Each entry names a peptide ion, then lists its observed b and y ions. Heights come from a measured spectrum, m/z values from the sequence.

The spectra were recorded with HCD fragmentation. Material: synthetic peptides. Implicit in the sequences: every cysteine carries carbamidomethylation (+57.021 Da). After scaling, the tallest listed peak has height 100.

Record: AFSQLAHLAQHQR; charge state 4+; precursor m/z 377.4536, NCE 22
537.302 <100> y9(2+)
430.234 <99> y11(3+)
480.760 <38> y8(2+)
479.257 <28> y12(3+)
445.241 <27> y7(2+)
644.847 <24> y11(2+)
219.113 <16> b2
639.332 <15> y5
601.331 <14> y10(2+)
440.236 <10> y3
752.416 <9> y6
376.712 <8> y6(2+)
568.295 <8> y4
297.163 <6> y7(3+)
303.178 <6> y2
358.537 <6> y9(3+)
401.223 <5> y10(3+)
175.119 <3> y1
320.170 <2> y5(2+)
220.622 <1> y3(2+)

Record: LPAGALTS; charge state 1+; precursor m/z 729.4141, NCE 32
410.240 <100> b5
523.324 <36> b6
616.330 <23> y7
211.144 <19> b2
339.203 <15> b4
282.181 <13> b3
624.372 <11> b7
207.098 <5> y2

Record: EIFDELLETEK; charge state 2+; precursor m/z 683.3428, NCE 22
1123.552 <100> y9
619.330 <63> y5
243.134 <54> b2
562.280 <53> y9(2+)
976.483 <53> y8
506.246 <51> y4
732.414 <47> y6
377.203 <31> y3
861.456 <30> y7
505.229 <9> b4
747.356 <9> b6
276.155 <7> y2
634.272 <7> b5
147.113 <6> y1
390.202 <6> b3
860.440 <5> b7
618.822 <3> y10(2+)
989.483 <3> b8
488.745 <1> y8(2+)

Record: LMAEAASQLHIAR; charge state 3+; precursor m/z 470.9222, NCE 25
583.817 <100> y11(2+)
483.778 <33> y9(2+)
245.132 <21> b2
548.299 <18> y10(2+)
649.338 <18> y12(2+)
824.474 <15> y7
448.259 <14> y8(2+)
496.299 <14> y4
966.548 <11> y9
412.741 <10> y7(2+)
246.156 <9> y2
609.383 <9> y5
737.442 <8> y6
895.511 <7> y8
359.240 <6> y3
316.169 <5> b3
175.119 <4> y1

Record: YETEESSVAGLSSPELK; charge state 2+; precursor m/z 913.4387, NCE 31
901.499 <100> y9
486.292 <88> y4
830.462 <73> y8
293.113 <56> b2
1174.631 <52> y12
660.356 <46> y6
573.324 <34> y5
1087.599 <33> y11
1303.674 <30> y13
1000.567 <27> y10
260.197 <23> y2
1533.764 <21> y15
394.161 <17> b3
773.440 <14> y7
1432.717 <14> y14
147.113 <6> y1
523.203 <6> b4
652.246 <6> b5
389.239 <4> y3
739.278 <2> b6
826.310 <2> b7
1662.807 <2> y16
925.379 <1> b8

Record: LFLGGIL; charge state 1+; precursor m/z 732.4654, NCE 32
261.160 <100> b2
488.287 <53> b5
601.371 <13> b6
374.244 <12> b3
472.313 <10> y5
245.186 <8> y2
431.265 <8> b4
359.229 <4> y4
302.207 <3> y3
619.381 <3> y6
132.102 <1> y1

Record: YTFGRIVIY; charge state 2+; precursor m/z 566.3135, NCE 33
867.509 <100> y7
837.462 <75> b7
182.081 <37> y1
968.556 <33> y8
950.546 <29> b8
738.393 <25> b6
720.440 <24> y6
295.165 <18> y2
265.118 <17> b2
625.309 <12> b5
369.700 <6> b6(2+)
419.235 <3> b7(2+)
313.158 <2> b5(2+)
663.419 <2> y5